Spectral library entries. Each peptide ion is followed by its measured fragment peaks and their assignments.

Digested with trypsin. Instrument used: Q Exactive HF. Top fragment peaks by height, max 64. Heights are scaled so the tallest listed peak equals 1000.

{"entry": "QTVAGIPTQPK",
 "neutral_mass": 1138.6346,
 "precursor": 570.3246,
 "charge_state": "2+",
 "mz_values": [84.045,84.081,86.097,101.072,129.103,140.072,143.118,147.113,157.098,171.113,173.129,181.098,184.109,185.092,194.093,195.075,201.123,202.119,212.103,213.087,216.115,216.136,226.155,228.136,230.113,244.140,244.166,266.150,284.161,285.667,293.162,294.144,301.189,309.156,311.171,312.154,313.224,327.166,329.181,354.214,355.197,365.185,372.225,382.208,383.192,384.189,412.221,422.203,439.230,440.214,473.270,497.273,524.318,525.309,550.300,552.314,561.320,568.307,683.413,740.430,811.466,860.460,878.478,910.533],
 "intensity_values": [131,41,257,323,194,213,59,130,53,57,100,49,278,345,178,45,38,287,649,168,56,55,181,46,462,54,1000,206,104,96,174,419,42,531,421,305,103,518,138,180,287,34,143,188,566,91,36,111,283,532,44,46,108,35,37,671,516,114,159,759,847,46,135,459],
 "assignment": ["immonium Q-NH3","immonium K-NH3","immonium L/I","a1","y1-H2O","","int. VA-CO","y1","","int. VA","int. TV-CO","","","","","","int. TV","a2","b2-H2O","b2-NH3","","","y2-H2O","int. VAG","b2","","y2","","","y5^2","","","a3","int. PTQ-H2O","b3-H2O","b3-NH3","","int. PTQ","b3","y3-H2O","y3-NH3","","y3","b4-H2O","b4-NH3","","","","b5-H2O","b5-NH3","y4","","","","","b6-H2O","prec-H2O^2","","y6","y7","y8","","b9-H2O","y9"]}
Reliability: confident